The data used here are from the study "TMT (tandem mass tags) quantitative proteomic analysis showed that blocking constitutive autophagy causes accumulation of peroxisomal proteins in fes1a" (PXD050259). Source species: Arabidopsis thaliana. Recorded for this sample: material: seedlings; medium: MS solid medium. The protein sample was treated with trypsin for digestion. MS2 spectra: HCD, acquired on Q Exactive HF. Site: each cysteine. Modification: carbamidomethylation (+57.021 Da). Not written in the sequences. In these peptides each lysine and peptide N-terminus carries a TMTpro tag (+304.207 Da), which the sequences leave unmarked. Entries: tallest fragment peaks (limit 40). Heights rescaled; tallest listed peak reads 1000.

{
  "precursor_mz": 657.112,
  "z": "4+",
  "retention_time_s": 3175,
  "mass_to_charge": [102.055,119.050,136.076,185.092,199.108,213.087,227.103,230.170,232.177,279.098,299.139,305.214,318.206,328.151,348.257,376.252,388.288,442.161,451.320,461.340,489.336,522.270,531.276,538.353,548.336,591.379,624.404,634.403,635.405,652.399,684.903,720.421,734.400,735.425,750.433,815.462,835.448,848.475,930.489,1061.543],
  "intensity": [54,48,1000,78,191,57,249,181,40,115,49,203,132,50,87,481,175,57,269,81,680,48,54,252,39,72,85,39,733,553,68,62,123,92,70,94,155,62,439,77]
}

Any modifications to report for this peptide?
No modifications to list.

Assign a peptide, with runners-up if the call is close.
AIYYDPETGKEDPSK
Conf.: almost certain

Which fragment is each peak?
451.320: y1; 538.353: y2; 635.405: y3; 318.206: y3 2+; 750.433: y4; 684.903: y7 2+; 735.425: y8 2+; 848.475: y10 2+; 376.252: b1; 489.336: b2; 652.399: b3; 815.462: b4; 930.489: b5; 348.257: a1; 461.340: a2; 624.404: a3; 185.092: PS internal; 199.108: PE-CO internal; 213.087: DP internal; 227.103: PE internal; 279.098: YD internal; 328.151: PET internal; 442.161: YYD internal; 591.379: TGK internal; 720.421: ETGK internal; 734.400: GKED internal; 102.055: E immonium; 136.076: Y immonium; 305.214: cleaved tag

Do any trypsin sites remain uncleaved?
Missed after K10; count 1.

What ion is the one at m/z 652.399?
Assignment for m/z 652.399: b3, i.e. the first 3 residues (AIY), charge 1+.

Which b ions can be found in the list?
b1, b2, b3, b4 and b5.

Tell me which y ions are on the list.
y1, y2, y3, y4, y7, y8 and y10.